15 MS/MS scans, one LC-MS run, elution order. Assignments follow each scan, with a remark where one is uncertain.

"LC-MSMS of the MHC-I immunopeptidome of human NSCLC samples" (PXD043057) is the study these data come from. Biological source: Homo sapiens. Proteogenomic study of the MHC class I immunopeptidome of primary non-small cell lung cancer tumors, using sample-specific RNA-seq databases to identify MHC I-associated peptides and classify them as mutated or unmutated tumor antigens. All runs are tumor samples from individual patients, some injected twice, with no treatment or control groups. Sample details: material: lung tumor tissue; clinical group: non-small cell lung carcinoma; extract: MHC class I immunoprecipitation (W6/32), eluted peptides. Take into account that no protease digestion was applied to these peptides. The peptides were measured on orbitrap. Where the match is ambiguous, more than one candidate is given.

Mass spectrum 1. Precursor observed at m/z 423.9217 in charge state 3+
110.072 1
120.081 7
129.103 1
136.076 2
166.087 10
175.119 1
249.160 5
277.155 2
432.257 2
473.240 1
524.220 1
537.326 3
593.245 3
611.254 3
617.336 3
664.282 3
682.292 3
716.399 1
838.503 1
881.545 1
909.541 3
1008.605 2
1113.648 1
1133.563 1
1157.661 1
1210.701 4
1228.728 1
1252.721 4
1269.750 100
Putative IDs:
1. RRIGAVGQAVSR: 0.90
Elemental formula: C52H96N22O15
Mass error: +0.6 ppm
Protein match: SUN domain-containing protein 1 (SUN1, O94901)
Location: 228-239
Organism: Homo sapiens
Fragment matches:
175.119 → y1
432.257 → y4
537.326 → b5-NH3
617.336 → y6
716.399 → y7
838.503 → b8
881.545 → a9
909.541 → b9
1008.605 → b10
1113.648 → y11
1269.750 → precursor

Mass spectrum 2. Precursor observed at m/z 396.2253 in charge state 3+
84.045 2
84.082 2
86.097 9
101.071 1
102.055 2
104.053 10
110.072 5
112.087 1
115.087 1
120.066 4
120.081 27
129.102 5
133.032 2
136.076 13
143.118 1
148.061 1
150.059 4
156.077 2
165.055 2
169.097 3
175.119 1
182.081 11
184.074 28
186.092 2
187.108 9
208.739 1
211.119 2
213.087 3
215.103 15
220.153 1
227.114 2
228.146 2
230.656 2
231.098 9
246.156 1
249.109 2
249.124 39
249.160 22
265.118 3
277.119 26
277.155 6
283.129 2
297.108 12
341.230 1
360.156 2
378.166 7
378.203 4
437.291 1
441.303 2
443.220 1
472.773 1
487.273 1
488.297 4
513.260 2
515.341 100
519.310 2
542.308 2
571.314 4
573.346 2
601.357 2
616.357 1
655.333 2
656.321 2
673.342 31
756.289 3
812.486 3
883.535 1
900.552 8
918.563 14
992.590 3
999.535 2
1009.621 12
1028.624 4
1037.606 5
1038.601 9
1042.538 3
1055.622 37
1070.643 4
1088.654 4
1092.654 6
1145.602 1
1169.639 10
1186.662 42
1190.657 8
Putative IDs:
1. ARLFQKRHM: 0.90
Elemental formula: C52H87N19O11S
Mass error: -1.0 ppm
Protein match: Dolichyl pyrophosphate Glc1Man9GlcNAc2 alpha-1,3-glucosyltransferase (ALG8, Q9BVK2)
Location: 178-186
Organism: Homo sapiens
Fragment matches:
84.045 → imm Q-NH3
84.082 → imm K-NH3
86.097 → imm L/I
101.071 → imm Q
104.053 → imm M
110.072 → imm H
112.087 → imm R-NH3
120.081 → imm F
150.059 → y1
211.119 → b2-NH3
228.146 → b2
341.230 → b3
443.220 → y3
488.297 → b4
519.310 → b8^2
571.314 → y4
616.357 → b5
883.535 → b7-NH3
900.552 → b7
1009.621 → a8
1037.606 → b8
1186.662 → precursor

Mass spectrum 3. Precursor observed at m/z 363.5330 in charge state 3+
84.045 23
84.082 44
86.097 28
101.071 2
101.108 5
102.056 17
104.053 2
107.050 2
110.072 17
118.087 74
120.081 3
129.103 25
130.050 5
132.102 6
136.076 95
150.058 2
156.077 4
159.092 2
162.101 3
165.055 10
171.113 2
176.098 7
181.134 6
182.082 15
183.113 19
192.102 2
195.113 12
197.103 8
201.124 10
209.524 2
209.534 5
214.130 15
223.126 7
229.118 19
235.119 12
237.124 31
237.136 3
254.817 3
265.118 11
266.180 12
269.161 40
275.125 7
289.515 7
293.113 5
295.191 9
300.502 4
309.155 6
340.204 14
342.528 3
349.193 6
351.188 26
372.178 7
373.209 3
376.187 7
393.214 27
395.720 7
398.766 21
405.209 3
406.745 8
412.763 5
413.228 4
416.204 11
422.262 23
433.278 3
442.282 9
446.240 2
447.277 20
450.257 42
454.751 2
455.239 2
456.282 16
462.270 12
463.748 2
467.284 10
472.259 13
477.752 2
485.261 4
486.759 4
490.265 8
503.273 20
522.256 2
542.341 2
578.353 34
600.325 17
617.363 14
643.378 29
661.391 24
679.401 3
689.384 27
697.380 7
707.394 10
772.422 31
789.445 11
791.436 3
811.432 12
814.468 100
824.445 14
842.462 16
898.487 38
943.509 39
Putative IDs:
1. GRHVKTYEV: 0.99
Elemental formula: C48H77N15O14
Mass error: -0.2 ppm
Protein match: DNA damage-binding protein 1 (DDB1, Q16531)
Location: 187-195
Organism: Homo sapiens
Fragment matches:
84.045 → imm E-H2O
84.082 → imm K-NH3
101.108 → imm K
102.056 → imm E
110.072 → imm H
118.087 → y1
136.076 → imm Y
176.098 → b3^2
197.103 → b2-NH3
214.130 → b2
229.118 → y2-H2O
340.204 → b6^2
351.188 → b3
393.214 → int. KTY
422.262 → a4
450.257 → b4
522.256 → int. KTYE
578.353 → b5
661.391 → b6-H2O
679.401 → b6
814.468 → a7
842.462 → b7

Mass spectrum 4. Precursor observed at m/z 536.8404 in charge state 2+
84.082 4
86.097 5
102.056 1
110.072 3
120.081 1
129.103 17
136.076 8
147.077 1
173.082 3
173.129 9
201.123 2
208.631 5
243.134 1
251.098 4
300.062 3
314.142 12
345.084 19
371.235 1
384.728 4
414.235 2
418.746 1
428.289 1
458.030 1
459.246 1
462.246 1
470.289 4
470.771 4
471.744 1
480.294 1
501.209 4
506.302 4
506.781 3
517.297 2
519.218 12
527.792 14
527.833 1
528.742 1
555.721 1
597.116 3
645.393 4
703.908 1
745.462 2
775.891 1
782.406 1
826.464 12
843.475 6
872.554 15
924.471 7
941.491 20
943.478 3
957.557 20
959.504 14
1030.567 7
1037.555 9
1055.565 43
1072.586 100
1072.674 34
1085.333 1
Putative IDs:
1. SLKVKKQEL: 0.80
2. SLVKKEKQL: 0.05
Fragment matches, taking the likeliest candidate:
84.082 → imm K-NH3
86.097 → imm L/I
102.056 → imm E
173.129 → a2
201.123 → b2
243.134 → y2-H2O
428.289 → b4
517.297 → y4
527.833 → precursor-H2O^2
645.393 → y5
872.554 → y7
1072.674 → precursor

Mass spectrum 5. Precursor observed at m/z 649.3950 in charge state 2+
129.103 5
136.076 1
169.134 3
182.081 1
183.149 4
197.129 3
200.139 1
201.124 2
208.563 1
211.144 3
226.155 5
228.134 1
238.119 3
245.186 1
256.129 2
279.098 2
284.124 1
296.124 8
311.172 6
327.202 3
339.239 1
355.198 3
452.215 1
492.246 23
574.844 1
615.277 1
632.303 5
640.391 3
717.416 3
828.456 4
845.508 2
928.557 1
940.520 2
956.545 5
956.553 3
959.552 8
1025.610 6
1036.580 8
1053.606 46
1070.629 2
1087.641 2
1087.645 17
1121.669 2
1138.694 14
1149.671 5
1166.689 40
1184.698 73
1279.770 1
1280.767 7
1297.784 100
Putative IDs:
1. IPKNKTKENIL: 0.99
Elemental formula: C58H104N16O17
Mass error: -0.8 ppm
Protein match: Heterogeneous nuclear ribonucleoprotein R (HNRNPR, O43390)
Location: 253-263
Organism: Homo sapiens
Fragment matches:
183.149 → a2
200.139 → int. NI-CO
211.144 → b2
226.155 → int. PK
228.134 → int. NI
245.186 → y2
339.239 → b3
574.844 → b10-H2O^2
640.391 → precursor-H2O^2
717.416 → y6
845.508 → y7
959.552 → y8
1025.610 → a9
1036.580 → b9-NH3
1053.606 → b9
1070.629 → y9-NH3
1087.645 → y9
1138.694 → a10
1149.671 → b10-NH3
1166.689 → b10
1184.698 → y10
1297.784 → precursor

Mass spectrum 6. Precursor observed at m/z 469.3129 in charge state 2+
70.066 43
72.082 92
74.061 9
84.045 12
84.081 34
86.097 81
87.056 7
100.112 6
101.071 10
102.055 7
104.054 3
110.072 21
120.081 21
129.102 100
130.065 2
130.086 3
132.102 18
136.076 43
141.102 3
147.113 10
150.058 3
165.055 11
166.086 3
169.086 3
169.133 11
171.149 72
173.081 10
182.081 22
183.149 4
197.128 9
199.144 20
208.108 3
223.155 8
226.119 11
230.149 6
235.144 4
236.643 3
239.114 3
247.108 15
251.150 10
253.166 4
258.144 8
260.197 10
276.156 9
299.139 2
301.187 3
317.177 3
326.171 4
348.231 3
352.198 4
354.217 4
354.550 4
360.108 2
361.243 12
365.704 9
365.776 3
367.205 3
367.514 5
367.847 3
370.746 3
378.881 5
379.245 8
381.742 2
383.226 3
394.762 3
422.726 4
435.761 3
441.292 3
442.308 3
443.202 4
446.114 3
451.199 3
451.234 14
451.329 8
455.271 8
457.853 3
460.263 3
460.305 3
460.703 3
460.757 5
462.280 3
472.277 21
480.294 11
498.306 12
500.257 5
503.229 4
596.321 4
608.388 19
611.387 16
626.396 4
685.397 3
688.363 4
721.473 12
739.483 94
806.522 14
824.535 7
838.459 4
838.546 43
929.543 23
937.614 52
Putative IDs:
1. VVKLHTKL: 0.99
Elemental formula: C44H80N12O10
Mass error: -0.8 ppm
Protein match: Zinc finger RNA-binding protein (ZFR, Q96KR1)
Location: 409-416
Organism: Homo sapiens
Fragment matches:
72.082 → imm V
74.061 → imm T
84.081 → imm K-NH3
86.097 → imm L/I
110.072 → imm H
132.102 → y1
171.149 → a2
199.144 → b2
223.155 → int. LH-CO
230.149 → int. TK
239.114 → int. HT
251.150 → int. LH
260.197 → y2
352.198 → int. LHT
361.243 → y3
379.245 → int. KLH
394.762 → b7-H2O^2
460.305 → precursor-H2O^2
480.294 → y4-H2O
498.306 → y4
611.387 → y5
721.473 → y6-H2O
739.483 → y6
806.522 → b7
838.546 → y7
937.614 → precursor

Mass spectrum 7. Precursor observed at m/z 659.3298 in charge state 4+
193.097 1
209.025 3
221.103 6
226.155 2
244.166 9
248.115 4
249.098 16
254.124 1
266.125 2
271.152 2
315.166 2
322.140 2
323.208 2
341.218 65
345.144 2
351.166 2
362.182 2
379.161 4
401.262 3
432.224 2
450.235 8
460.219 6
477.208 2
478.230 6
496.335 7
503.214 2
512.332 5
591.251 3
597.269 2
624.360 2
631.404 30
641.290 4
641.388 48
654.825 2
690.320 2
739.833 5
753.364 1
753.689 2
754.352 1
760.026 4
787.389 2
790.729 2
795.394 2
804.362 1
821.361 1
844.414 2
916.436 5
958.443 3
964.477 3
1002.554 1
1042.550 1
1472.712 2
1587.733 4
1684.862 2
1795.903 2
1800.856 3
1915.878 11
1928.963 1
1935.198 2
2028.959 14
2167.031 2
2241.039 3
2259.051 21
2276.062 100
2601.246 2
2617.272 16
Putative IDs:
1. QHLDNVDQTGPKAWKGSTTNDPPK: 0.90
Elemental formula: C113H176N34O39
Mass error: +2.5 ppm
Protein match: Ribosomal RNA-processing protein 8 (RRP8, O43159)
Location: 146-169
Organism: Homo sapiens
Fragment matches:
226.155 → y2-H2O
244.166 → y2
248.115 → b2-H2O
249.098 → b2-NH3
266.125 → b2
323.208 → y3-H2O
341.218 → y3
362.182 → b3-NH3
477.208 → b4-NH3
591.251 → b5-NH3
654.825 → precursor-H2O^4
690.320 → b6-NH3
804.362 → b7-H2O
916.436 → y9
964.477 → y18^2
1684.862 → y16
1795.903 → y17-NH3
2276.062 → b21-H2O

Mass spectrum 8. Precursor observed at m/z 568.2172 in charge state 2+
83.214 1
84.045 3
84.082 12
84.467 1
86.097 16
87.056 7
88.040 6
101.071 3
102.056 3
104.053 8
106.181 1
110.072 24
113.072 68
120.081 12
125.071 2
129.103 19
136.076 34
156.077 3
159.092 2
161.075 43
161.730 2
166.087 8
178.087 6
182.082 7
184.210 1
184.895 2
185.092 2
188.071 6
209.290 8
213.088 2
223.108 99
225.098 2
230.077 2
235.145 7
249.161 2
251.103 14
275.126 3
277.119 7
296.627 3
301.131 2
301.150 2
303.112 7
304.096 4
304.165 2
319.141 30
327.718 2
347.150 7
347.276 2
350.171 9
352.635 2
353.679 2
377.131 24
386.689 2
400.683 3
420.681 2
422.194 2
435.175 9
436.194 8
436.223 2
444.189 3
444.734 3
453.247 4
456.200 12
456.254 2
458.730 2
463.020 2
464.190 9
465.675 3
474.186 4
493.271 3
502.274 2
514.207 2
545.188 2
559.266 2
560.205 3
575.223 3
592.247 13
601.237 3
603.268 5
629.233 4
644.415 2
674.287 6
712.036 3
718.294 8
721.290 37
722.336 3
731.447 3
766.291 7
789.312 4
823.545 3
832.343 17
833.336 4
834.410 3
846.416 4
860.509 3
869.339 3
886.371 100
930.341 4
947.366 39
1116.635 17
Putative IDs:
1. GMDNDFHHY: 0.99
Elemental formula: C49H62N14O16S
Mass error: +0.8 ppm
Protein match: Exosome complex exonuclease RRP44 (DIS3, Q9Y2L1)
Location: 757-765
Organism: Homo sapiens
Fragment matches:
87.056 → imm N
88.040 → imm D
104.053 → imm M
110.072 → imm H
120.081 → imm F
136.076 → imm Y
161.075 → a2
182.082 → y1
301.131 → y2-H2O
304.096 → b3
319.141 → y2
422.194 → int. FHH
456.200 → y3
465.675 → y7-NH3^2
474.186 → y7^2
514.207 → int. NDFH
603.268 → y4
718.294 → y5
832.343 → y6
930.341 → y7-NH3
947.366 → y7

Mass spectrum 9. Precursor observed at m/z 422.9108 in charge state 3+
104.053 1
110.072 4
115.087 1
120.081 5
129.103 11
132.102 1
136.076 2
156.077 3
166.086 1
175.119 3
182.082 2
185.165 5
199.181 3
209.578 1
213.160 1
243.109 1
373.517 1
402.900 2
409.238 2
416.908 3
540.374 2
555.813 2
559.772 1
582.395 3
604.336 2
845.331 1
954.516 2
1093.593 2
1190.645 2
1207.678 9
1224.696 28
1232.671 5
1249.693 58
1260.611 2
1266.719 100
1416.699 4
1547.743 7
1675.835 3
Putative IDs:
1. RRIRESFFR: 0.90
Elemental formula: C56H91N21O13
Mass error: +0.0 ppm
Protein match: Cytochrome b-c1 complex subunit 8 (UQCRQ, O14949)
Location: 40-48
Organism: Homo sapiens
Fragment matches:
120.081 → imm F
175.119 → y1
416.908 → precursor-H2O^3
555.813 → y8^2
582.395 → b4
954.516 → y7
1093.593 → y8-NH3
1266.719 → precursor

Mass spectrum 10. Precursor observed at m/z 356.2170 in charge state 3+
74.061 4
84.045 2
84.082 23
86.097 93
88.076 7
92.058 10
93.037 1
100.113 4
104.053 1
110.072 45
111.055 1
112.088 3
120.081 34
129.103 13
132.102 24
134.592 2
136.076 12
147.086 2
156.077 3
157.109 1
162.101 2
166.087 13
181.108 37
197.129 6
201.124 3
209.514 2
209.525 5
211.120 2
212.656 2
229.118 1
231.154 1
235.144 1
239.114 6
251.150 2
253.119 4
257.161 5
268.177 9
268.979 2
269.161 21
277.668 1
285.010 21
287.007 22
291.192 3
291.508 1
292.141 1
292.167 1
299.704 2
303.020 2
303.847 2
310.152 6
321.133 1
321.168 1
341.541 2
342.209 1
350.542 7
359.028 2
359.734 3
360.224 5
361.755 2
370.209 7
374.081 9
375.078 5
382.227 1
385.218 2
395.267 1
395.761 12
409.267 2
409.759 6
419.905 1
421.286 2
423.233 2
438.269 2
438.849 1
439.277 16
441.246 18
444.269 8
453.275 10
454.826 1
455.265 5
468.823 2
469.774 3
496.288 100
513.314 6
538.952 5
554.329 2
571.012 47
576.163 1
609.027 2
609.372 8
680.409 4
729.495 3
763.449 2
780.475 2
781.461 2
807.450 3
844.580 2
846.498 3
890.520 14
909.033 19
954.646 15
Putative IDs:
1. KRLDIATHL: 0.99
Elemental formula: C47H83N15O13
Mass error: -0.3 ppm
Protein match: RAB11-binding protein RELCH (RELCH, Q9P260)
Location: 1105-1113
Organism: Homo sapiens
Fragment matches:
74.061 → imm T
84.082 → imm K-NH3
86.097 → imm L/I
110.072 → imm H
112.088 → imm R-NH3
132.102 → y1
134.592 → b2-NH3^2
201.124 → int. LD-CO
211.120 → int. TH-CO
229.118 → int. LD
239.114 → int. TH
251.150 → y2-H2O
257.161 → b4^2
268.177 → b2-NH3
269.161 → y2
277.668 → y5^2
292.141 → int. ATH-H2O
310.152 → int. ATH
350.542 → precursor-NH3^3
370.209 → y3
385.218 → int. RLD
423.233 → y4-H2O
441.246 → y4
469.774 → y8^2
496.288 → b4-NH3
513.314 → b4
554.329 → y5
609.372 → b5-NH3
680.409 → b6-NH3
780.475 → b7-H2O
781.461 → b7-NH3

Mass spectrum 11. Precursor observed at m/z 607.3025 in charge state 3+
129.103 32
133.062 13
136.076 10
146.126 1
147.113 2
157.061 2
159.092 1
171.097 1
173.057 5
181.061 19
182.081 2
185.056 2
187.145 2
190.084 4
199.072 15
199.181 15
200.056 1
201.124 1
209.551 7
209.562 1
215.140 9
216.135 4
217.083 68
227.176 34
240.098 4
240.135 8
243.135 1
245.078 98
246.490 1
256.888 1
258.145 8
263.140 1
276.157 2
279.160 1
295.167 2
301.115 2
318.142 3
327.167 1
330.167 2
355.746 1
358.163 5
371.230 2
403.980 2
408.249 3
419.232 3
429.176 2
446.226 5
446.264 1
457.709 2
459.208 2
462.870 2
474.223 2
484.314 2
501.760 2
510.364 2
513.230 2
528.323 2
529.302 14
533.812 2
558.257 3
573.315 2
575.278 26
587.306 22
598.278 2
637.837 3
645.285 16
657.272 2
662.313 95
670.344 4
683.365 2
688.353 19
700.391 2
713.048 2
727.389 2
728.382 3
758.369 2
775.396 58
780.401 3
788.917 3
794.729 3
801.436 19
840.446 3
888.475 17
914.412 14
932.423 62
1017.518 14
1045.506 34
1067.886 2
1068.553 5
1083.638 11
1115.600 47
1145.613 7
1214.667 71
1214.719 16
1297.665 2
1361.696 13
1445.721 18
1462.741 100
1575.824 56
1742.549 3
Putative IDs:
1. DEITSEKEIISKEQGN: 0.99
Elemental formula: C75H126N20O32
Mass error: +0.5 ppm
Protein match: Phenylalanine--tRNA ligase beta subunit (FARSB, Q9NSD9)
Location: 36-51
Organism: Homo sapiens
Fragment matches:
133.062 → y1
173.057 → y2-NH3
187.145 → int. IT-CO
190.084 → y2
199.181 → int. II-CO
201.124 → int. IS
215.140 → int. IT
216.135 → int. SK
217.083 → a2
227.176 → int. II
240.135 → int. EK-H2O
243.135 → int. EI
245.078 → b2
258.145 → int. EK
301.115 → y3-NH3
318.142 → y3
330.167 → a3
358.163 → b3
371.230 → int. KEI
429.176 → y4-H2O
446.226 → int. TSEK
457.709 → b8-H2O^2
459.208 → b4
474.223 → int. SEKE
484.314 → int. KEII
558.257 → y5-NH3
573.315 → y10^2
575.278 → y5
637.837 → y11^2
645.285 → y6-NH3
657.272 → b6-H2O
662.313 → y6
758.369 → y7-NH3
775.396 → y7
888.475 → y8
914.412 → b8-H2O
932.423 → b8
1017.518 → y9
1045.506 → b9
1145.613 → y10
1361.696 → y12
1445.721 → y13-NH3
1462.741 → y13
1575.824 → y14

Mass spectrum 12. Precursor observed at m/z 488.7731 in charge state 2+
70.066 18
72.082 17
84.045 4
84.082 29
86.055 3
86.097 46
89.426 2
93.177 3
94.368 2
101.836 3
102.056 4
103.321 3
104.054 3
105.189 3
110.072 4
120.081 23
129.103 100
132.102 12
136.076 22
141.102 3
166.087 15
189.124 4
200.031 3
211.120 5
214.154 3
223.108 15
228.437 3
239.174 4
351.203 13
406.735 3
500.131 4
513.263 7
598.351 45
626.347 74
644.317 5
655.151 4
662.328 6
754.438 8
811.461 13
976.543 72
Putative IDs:
1. ARMPGLKGF: 0.99
Elemental formula: C44H73N13O10S
Mass error: -0.8 ppm
Protein match: Prolow-density lipoprotein receptor-related protein 1 (LRP1, Q07954)
Location: 259-267
Organism: Homo sapiens
Fragment matches:
70.066 → imm P
84.082 → imm K-NH3
86.097 → imm L/I
104.054 → imm M
120.081 → imm F
166.087 → y1
211.120 → b2-NH3
223.108 → y2
351.203 → y3
513.263 → b5
598.351 → a6
626.347 → b6
754.438 → b7
811.461 → b8
976.543 → precursor

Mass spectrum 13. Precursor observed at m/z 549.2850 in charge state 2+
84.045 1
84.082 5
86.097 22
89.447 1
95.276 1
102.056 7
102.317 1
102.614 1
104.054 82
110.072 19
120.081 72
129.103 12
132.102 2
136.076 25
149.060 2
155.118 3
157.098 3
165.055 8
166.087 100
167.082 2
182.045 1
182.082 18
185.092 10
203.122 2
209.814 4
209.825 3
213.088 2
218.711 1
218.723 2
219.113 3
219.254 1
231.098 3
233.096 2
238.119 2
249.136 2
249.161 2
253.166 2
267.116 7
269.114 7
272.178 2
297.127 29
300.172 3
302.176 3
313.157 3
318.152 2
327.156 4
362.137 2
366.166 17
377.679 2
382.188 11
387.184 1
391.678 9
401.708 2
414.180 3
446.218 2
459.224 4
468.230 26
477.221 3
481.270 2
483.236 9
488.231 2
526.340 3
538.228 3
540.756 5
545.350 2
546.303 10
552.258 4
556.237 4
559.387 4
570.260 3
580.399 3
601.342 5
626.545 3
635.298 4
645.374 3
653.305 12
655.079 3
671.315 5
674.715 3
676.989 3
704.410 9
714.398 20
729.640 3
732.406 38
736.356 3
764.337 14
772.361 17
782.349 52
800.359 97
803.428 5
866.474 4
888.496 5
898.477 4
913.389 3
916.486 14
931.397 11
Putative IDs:
1. IRFEVSPSY: 0.99
Elemental formula: C51H76N12O15
Mass error: +0.1 ppm
Protein match: SWI/SNF-related matrix-associated actin-dependent regulator of chromatin subfamily A member 1 (SMARCA1, P28370)
Location: 169-177
Organism: Homo sapiens
Fragment matches:
84.045 → imm E-H2O
86.097 → imm L/I
102.056 → imm E
120.081 → imm F
136.076 → imm Y
182.082 → y1
253.166 → b2-NH3
269.114 → y2
366.166 → y3
546.303 → b4
645.374 → b5
704.410 → a6
714.398 → b6-H2O
732.406 → b6
888.496 → a8
898.477 → b8-H2O
916.486 → b8

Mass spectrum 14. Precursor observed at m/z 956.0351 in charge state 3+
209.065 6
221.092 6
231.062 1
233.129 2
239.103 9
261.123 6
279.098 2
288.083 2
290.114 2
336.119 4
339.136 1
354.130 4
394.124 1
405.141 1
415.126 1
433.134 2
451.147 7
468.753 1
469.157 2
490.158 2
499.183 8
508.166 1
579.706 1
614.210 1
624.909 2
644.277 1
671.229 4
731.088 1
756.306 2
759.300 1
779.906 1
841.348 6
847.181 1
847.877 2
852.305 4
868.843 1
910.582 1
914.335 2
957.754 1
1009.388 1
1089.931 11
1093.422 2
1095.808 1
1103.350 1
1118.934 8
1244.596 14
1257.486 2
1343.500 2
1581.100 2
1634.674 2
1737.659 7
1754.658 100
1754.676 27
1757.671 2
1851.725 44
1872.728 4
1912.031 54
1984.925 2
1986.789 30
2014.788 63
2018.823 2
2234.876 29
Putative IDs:
1. YGYDYHDYRGGYEDPYYGYDDGY: 0.90
Elemental formula: C133H156N28O45
Mass error: +1.9 ppm
Protein match: Heterogeneous nuclear ribonucleoprotein R (HNRNPR, O43390)
Location: 475-497
Organism: Homo sapiens
Fragment matches:
221.092 → b2
231.062 → int. DD
233.129 → int. PY-CO
239.103 → y2
261.123 → int. PY
279.098 → int. YD
288.083 → int. DDG
336.119 → y3-H2O
354.130 → y3
394.124 → int. YDD
451.147 → y4-H2O
469.157 → y4
499.183 → b4
614.210 → y5-H2O
644.277 → int. PYYGY
671.229 → y6-H2O
759.300 → int. PYYGYD
852.305 → y7
868.843 → b14-H2O^2
914.335 → b7
1343.500 → y22-NH3^2
1737.659 → b14-NH3
1754.676 → b14
1851.725 → b15
1986.789 → a16
2014.788 → b16
2234.876 → b18

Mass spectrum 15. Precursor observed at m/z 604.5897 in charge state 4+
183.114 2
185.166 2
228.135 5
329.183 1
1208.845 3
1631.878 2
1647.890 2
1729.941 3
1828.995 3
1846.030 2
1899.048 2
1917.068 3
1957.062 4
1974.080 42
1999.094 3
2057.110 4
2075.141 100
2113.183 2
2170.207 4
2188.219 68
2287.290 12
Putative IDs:
1. GAVITGAVVAAVMWRRKSSDRKG: 0.90
Elemental formula: C104H179N35O29S
Mass error: -1.3 ppm
Protein match: HLA class I histocompatibility antigen, A alpha chain (HLA-A, P04439)
Location: 319-341
Organism: Homo sapiens
Fragment matches:
228.135 → b3
329.183 → int. TGAV
1647.890 → y14
1729.941 → y15-NH3
1828.995 → y16-NH3
1846.030 → y16
1899.048 → y17-H2O
1917.068 → y17
1957.062 → y18-NH3
1974.080 → y18
2057.110 → y19-H2O
2075.141 → y19
2170.207 → y20-H2O
2188.219 → y20
2287.290 → y21